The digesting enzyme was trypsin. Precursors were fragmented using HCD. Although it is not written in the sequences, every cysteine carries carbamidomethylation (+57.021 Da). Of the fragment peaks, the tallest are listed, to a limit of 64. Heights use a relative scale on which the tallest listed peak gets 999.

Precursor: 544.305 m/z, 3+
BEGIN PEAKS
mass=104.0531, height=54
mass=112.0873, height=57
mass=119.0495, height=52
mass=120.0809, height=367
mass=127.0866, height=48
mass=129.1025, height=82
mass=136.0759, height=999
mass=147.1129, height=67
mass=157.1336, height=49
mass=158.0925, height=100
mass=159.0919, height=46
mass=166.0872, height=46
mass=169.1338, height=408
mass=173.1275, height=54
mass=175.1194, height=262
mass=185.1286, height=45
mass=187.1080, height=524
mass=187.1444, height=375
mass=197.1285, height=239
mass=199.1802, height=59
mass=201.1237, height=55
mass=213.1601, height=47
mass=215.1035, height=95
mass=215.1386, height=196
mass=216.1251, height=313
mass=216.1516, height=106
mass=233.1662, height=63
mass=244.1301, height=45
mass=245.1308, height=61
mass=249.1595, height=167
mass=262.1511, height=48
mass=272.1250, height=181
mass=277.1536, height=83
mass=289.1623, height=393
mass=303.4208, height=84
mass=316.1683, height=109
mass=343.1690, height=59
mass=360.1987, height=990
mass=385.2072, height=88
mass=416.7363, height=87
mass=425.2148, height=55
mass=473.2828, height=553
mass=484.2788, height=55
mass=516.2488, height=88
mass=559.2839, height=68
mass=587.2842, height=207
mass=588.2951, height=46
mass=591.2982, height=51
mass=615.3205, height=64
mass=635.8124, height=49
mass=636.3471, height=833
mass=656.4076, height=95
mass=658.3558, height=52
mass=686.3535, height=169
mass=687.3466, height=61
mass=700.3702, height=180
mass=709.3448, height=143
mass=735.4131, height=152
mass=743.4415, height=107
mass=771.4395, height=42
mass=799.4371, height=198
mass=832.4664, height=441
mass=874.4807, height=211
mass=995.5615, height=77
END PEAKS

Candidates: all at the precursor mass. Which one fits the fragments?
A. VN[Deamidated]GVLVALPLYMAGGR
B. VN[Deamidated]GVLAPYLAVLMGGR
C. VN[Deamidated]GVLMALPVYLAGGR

C, i.e. VN[Deamidated]GVLMALPVYLAGGR. Matched b and y ion counts: 6 for A, 5 for B and 15 for C.

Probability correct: 0.98
Peak labels: y1 at 175.1194 | y3 at 289.1623 | y4 at 360.1987 | y5 at 473.2828 | y6 at 636.3471 | y7 at 735.4131 | y8 at 832.4664 | y8++ at 416.7363 | b2 at 215.1035 | b3 at 272.1250 | b5 at 484.2788 | b6 at 615.3205 | b7 at 686.3535 | b8 at 799.4371 | b10 at 995.5615 | y1-NH3 at 158.0925 | y4-NH3 at 343.1690 | a2 at 187.1080 | a3 at 244.1301 | a7 at 658.3558 | a8 at 771.4395 | AL-CO internal at 157.1336 | PV-CO internal at 169.1338 | AL internal at 185.1286 | PV internal at 197.1285 | VL internal at 213.1601 | LM internal at 245.1308 | YL-CO internal at 249.1595 | YL internal at 277.1536 | LMA internal at 316.1683 | N[Deamidated]GVL internal at 385.2072 | immonium M at 104.0531 | immonium R-NH3 at 112.0873 | immonium Y at 136.0759